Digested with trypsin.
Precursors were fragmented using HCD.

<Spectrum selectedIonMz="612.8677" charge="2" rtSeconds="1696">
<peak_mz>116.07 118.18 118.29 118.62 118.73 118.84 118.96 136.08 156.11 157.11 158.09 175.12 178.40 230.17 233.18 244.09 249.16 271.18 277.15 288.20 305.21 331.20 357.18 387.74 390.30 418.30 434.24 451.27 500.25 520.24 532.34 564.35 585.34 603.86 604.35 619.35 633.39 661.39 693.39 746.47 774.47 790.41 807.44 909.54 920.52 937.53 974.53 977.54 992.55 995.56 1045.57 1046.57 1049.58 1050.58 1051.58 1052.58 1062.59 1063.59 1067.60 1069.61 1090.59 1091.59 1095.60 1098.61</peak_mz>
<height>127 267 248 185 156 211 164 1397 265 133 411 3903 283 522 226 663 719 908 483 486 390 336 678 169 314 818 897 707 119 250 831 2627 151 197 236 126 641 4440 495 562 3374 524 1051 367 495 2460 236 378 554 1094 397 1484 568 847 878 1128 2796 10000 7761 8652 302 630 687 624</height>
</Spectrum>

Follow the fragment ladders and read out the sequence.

The precursor sits at m/z 612.8677 with charge 2+, so the neutral mass is 1223.721 Da.

y-ion series, C-terminus onward, starting at 19.018 (water plus a proton):
y1 175.12: +156.10 = R
y2 288.20: +113.08 = L/I
y3 451.27: +163.07 = Y
y4 564.35: +113.08 = L/I
y5 693.39: +129.04 = E
y6 807.44: +114.05 = N
MH+ exceeds the last y ion by 417.29, corresponding to L/I with the terminal +304.21

With a proton (1.007) as the starting point, the b ladder from the N-terminus reads:
b1 418.30: +417.29 = L/I with the terminal +304.21
b2 532.34: +114.04 = N
b3 661.39: +129.05 = E
b4 774.47: +113.08 = L/I
b5 937.53: +163.06 = Y
From the end of the b ladder to the whole peptide (MH+, less water): 269.19 = a gap that may be L/I + R (this step gives no order)

The matched peptide is (+304.21)-LNEIYIR, calculated mass 1223.720 Da. Note that the steps do not separate L from I.

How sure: 99%
Annotated peaks:
136.08: imm(Y)
157.11: y1-H2O
158.09: y1-NH3
175.12: y1
271.18: y2-NH3
288.20: y2
305.21: cleaved tag
357.18: NEI internal
390.30: a1
418.30: b1
434.24: y3-NH3
451.27: y3
520.24: NEIY internal
532.34: b2
564.35: y4
603.86: precursor-H2O 2+
604.35: precursor-NH3 2+
633.39: a3
661.39: b3
693.39: y5
746.47: a4
774.47: b4
790.41: y6-NH3
807.44: y6
909.54: a5
937.53: b5